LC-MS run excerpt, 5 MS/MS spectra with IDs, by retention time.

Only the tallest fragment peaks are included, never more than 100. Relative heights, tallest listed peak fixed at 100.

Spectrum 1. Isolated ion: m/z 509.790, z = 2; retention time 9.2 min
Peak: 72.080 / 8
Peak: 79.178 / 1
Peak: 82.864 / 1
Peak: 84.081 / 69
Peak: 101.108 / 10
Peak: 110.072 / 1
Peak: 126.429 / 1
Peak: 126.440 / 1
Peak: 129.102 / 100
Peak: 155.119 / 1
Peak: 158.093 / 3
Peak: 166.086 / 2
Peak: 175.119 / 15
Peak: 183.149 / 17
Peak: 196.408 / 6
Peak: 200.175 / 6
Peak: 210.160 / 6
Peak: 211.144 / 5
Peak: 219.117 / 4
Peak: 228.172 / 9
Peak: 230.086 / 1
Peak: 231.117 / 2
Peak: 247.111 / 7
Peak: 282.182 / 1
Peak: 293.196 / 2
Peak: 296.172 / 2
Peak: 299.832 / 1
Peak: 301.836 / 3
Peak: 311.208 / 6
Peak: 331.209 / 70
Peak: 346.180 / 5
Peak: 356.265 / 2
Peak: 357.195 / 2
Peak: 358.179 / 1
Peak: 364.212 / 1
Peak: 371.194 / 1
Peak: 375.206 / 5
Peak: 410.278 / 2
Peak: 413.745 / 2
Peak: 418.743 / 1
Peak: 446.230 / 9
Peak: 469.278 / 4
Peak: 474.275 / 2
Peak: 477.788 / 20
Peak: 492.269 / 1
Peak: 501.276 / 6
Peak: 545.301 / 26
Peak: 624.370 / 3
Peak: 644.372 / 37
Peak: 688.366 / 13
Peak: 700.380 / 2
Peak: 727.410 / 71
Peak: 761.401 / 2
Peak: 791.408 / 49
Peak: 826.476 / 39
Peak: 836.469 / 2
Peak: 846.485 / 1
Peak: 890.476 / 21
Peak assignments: {"175.119": "y1 +R", "331.209": "y3 +GV", "545.301": "y5 +VD", "644.372": "y6 +V", "791.408": "y7 +M(+15.99)", "890.476": "y8 +V", "228.172": "b2 +KV", "375.206": "b3 +M(+15.99)", "474.275": "b4 +V", "688.366": "b6 +VD", "158.093": "y1-NH3", "727.410": "y7-CH4SO", "826.476": "y8-CH4SO", "210.160": "b2-H2O", "211.144": "b2-NH3", "311.208": "b3-CH4SO", "357.195": "b3-H2O", "358.179": "b3-NH3", "410.278": "b4-CH4SO", "624.370": "b6-CH4SO", "101.108": "a1", "200.175": "a2", "477.788": "p-CH4SO²⁺", "501.276": "p-NH3²⁺", "219.117": "int VM(+15.99)-CO", "247.111": "int VM(+15.99)", "346.180": "int VM(+15.99)V", "371.194": "int VVDG", "72.080": "imm V", "84.081": "imm K-NH3"}
Proposed peptide: KVM(+15.99)VVDGVR (very high)
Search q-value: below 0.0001
Protein's organism: Sordaria macrospora

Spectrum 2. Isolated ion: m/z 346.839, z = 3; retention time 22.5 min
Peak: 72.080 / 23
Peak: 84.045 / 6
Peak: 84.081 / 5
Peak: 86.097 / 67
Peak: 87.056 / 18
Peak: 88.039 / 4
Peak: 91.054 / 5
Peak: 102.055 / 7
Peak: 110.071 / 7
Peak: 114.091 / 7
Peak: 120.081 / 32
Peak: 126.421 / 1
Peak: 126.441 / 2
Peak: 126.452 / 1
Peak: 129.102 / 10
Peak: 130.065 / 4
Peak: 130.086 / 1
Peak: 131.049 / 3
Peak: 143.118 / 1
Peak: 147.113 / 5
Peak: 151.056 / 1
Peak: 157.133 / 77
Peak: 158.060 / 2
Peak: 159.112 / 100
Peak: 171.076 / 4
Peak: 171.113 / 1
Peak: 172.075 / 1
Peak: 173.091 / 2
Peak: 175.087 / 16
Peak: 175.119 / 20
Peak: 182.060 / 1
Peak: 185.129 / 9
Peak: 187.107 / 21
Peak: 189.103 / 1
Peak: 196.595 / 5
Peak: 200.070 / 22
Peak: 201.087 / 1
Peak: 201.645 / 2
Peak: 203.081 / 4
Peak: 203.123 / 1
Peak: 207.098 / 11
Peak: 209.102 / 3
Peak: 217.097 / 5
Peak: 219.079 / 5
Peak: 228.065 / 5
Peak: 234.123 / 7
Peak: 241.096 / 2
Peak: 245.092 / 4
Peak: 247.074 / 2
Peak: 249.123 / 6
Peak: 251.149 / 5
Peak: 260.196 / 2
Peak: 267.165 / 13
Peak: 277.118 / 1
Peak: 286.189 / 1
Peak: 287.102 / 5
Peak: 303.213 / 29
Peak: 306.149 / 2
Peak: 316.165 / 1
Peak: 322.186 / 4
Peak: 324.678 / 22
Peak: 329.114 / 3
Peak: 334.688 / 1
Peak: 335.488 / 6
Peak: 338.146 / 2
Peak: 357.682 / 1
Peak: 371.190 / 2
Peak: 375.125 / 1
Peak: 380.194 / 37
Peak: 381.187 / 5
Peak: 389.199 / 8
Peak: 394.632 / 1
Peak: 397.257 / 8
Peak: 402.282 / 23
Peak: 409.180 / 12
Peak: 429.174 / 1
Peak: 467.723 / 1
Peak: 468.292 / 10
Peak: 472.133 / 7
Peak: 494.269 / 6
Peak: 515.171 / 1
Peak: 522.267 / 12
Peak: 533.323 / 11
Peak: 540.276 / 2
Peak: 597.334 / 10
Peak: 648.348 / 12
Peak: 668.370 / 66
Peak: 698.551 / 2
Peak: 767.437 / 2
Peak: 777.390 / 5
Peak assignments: {"175.119": "y1 +R", "303.213": "y2 +K", "402.282": "y3 +V", "201.645": "y3²⁺", "533.323": "y4 +M", "267.165": "y4²⁺", "648.348": "y5 +D", "324.678": "y5²⁺", "777.390": "y6 +E", "389.199": "y6²⁺", "286.189": "y2-NH3", "316.165": "y5-NH3²⁺", "380.194": "y6-H2O²⁺", "245.092": "b2-NH3", "87.056": "a1", "234.123": "a2", "72.080": "imm V", "84.045": "imm E-H2O", "84.081": "imm K-NH3", "88.039": "imm D", "102.055": "imm E", "120.081": "imm F"}
Proposed peptide: NFEDMVKR (very high)
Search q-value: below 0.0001
Protein's organism: Sordaria macrospora
Probable co-eluting peptide: AISVAEAHLK, 3+, precursor 346.87. Ions: y1 147.113, b2 185.129, y2 260.196, y3 397.257, y4 468.292, y5 597.334, y6 668.370, y7 767.437

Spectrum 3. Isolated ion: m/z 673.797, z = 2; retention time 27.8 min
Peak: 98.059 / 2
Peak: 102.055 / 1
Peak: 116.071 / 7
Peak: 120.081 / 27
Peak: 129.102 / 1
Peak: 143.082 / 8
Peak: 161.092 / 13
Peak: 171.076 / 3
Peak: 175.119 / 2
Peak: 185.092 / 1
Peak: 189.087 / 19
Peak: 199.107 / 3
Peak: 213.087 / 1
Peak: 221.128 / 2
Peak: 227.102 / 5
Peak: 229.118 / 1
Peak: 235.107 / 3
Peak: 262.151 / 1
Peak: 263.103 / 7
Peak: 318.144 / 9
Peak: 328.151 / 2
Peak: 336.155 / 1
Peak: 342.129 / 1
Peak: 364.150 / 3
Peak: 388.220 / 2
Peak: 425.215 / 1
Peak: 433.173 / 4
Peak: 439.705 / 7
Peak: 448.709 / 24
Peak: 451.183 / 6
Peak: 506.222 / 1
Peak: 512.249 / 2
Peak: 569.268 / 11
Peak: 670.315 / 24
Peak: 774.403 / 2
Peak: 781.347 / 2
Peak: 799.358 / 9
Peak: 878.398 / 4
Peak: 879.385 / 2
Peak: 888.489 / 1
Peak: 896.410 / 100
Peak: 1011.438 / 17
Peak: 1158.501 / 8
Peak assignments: {"175.119": "y1 +R", "262.151": "y2 +S", "425.215": "y3 +Y", "512.249": "y4 +S", "569.268": "y5 +G", "670.315": "y6 +T", "799.358": "y7 +E", "896.410": "y8 +P", "448.709": "y8²⁺", "1011.438": "y9 +D", "506.222": "y9²⁺", "1158.501": "y10 +F", "189.087": "b2 +ST", "336.155": "b3 +F", "451.183": "b4 +D", "781.347": "y7-H2O", "878.398": "y8-H2O", "879.385": "y8-NH3", "439.705": "y8-H2O²⁺", "171.076": "b2-H2O", "318.144": "b3-H2O", "433.173": "b4-H2O", "161.092": "a2", "185.092": "int DP-CO", "199.107": "int PE-CO", "213.087": "int DP", "227.102": "int PE", "235.107": "int FD-CO", "263.103": "int FD", "328.151": "int PET", "342.129": "int DPE", "364.150": "int TFD", "102.055": "imm E", "120.081": "imm F"}
Proposed peptide: STFDPETGSYSR (very high)
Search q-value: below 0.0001
Protein's organism: Sordaria macrospora

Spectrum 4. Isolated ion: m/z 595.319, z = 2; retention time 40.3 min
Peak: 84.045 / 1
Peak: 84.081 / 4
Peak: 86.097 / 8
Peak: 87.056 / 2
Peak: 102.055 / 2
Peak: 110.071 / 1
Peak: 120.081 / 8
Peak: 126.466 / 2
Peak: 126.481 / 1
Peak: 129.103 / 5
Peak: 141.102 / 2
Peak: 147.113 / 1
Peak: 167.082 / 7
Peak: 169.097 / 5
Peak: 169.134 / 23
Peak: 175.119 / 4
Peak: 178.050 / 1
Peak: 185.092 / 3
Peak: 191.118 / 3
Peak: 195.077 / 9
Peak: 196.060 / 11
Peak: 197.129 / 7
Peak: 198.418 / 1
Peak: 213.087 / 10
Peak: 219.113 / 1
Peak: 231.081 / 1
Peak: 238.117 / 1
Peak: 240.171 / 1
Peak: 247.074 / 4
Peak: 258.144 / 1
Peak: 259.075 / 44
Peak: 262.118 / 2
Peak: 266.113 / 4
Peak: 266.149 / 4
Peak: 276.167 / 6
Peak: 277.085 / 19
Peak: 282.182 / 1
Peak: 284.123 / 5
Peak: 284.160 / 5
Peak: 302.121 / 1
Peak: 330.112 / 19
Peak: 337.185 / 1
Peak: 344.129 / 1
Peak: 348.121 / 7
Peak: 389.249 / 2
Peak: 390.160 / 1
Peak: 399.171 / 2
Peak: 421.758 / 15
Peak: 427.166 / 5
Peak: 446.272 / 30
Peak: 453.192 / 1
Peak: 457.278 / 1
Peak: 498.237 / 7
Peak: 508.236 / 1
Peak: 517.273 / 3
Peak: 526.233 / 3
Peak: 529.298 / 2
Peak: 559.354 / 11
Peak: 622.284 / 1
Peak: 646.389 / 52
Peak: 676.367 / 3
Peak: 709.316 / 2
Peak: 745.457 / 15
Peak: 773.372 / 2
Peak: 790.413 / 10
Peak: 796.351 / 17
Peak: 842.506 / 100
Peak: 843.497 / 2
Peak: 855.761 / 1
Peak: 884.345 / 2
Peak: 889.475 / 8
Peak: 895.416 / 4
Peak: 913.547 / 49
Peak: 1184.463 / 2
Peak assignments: {"175.119": "y1 +R", "276.167": "y2 +T", "389.249": "y3 +I", "446.272": "y4 +G", "559.354": "y5 +I", "646.389": "y6 +S", "745.457": "y7 +V", "842.506": "y8 +P", "421.758": "y8²⁺", "913.547": "y9 +A", "457.278": "y9²⁺", "277.085": "b2 +EM(+15.99)", "348.121": "b3 +A", "213.087": "b2-CH4SO", "259.075": "b2-H2O", "284.123": "b3-CH4SO", "330.112": "b3-H2O", "427.166": "b4-H2O", "526.233": "b5-H2O", "102.055": "a1", "141.102": "int AP-CO", "169.097": "int AP", "169.134": "int PV-CO", "197.129": "int PV", "258.144": "int SIG", "266.149": "int PVS-H2O", "284.160": "int PVS", "84.045": "imm E-H2O", "86.097": "imm L/I"}
Proposed peptide: EM(+15.99)APVSIGITR (high)
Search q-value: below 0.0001
Protein's organism: Sordaria macrospora
Probable co-eluting peptide: KTGLEFNVVSSNTMEK, 3+, precursor 595.30. Ions: y1 147.113, b5 529.298, y5 622.284, b6 676.367, y6 709.316, b7 790.413, y7 796.351, b8 889.475, y8 895.416

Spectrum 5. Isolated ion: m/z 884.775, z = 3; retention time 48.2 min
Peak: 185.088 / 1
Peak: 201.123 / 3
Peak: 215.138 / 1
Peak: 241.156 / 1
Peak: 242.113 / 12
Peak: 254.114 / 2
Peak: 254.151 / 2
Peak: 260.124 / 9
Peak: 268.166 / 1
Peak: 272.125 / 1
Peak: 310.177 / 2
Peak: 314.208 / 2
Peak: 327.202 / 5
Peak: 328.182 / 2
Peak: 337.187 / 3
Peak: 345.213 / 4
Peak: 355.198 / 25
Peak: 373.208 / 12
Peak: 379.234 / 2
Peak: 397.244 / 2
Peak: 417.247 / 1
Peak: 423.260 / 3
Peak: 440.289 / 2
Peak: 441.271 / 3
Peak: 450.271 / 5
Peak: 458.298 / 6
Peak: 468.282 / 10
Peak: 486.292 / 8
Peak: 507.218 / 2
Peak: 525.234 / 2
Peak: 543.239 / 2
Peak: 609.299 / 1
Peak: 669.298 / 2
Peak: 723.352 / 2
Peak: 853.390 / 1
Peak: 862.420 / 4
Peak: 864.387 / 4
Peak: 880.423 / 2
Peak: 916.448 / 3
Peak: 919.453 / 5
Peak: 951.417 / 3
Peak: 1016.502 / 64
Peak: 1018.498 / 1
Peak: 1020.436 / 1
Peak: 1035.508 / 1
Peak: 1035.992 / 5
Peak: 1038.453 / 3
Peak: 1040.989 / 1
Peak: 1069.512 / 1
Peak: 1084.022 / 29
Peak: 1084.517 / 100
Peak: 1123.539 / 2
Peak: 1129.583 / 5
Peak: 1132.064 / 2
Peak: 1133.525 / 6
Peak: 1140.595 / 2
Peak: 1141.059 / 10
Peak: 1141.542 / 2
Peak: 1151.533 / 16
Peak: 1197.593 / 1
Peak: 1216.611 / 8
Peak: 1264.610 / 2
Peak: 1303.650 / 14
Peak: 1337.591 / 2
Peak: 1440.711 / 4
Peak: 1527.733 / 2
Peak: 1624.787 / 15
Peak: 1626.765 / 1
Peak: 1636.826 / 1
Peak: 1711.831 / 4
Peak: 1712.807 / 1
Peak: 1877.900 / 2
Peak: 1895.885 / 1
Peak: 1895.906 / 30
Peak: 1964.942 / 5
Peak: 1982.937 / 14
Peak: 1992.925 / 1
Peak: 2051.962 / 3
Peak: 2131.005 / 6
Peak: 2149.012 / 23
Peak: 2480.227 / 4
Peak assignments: {"417.247": "y3 +LER", "862.420": "y8", "919.453": "y9 +G", "1016.502": "y10 +P", "1129.583": "y11 +L", "1216.611": "y12 +S", "1303.650": "y13 +S", "1440.711": "y14 +H", "1527.733": "y15 +S", "1624.787": "y16 +P", "1711.831": "y17 +S", "1895.906": "y19 +PS", "1982.937": "y20 +S", "1035.508": "y21²⁺ +S", "1084.022": "y22²⁺ +P", "2480.227": "y25 +SLL", "260.124": "b3 +TAS", "373.208": "b4 +L", "486.292": "b5 +L", "1636.826": "b17", "1877.900": "y19-H2O", "1964.942": "y20-H2O", "2051.962": "y21-H2O", "2149.012": "y22-H2O", "1132.064": "y23-NH3²⁺", "242.113": "b3-H2O", "355.198": "b4-H2O", "468.282": "b5-H2O", "345.213": "a4", "458.298": "a5", "201.123": "int SL", "254.114": "int PSS-H2O", "268.166": "int LPG", "272.125": "int PSS", "314.208": "int SLL", "543.239": "int PSSPSS", "609.299": "int PSHSSL"}
Proposed peptide: TASLLPSSPSSPSHSSLPGGGTTELER (very high)
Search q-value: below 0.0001
Protein's organism: Sordaria macrospora

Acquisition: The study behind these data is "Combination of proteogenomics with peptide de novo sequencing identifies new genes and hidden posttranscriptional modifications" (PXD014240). The sample was prepared from Sordaria macrospora. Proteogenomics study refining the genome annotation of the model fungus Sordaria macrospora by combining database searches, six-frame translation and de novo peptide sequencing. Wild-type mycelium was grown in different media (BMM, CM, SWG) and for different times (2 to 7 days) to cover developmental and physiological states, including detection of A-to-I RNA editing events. Sample conditions: strain: R19027 (wild type); genotype: wild type; genome: PRJNA391581; material: mycelium; time: 7 days; medium: BMM liquid medium; method: trypsin digestion, pH 8. Cleavage enzyme: trypsin.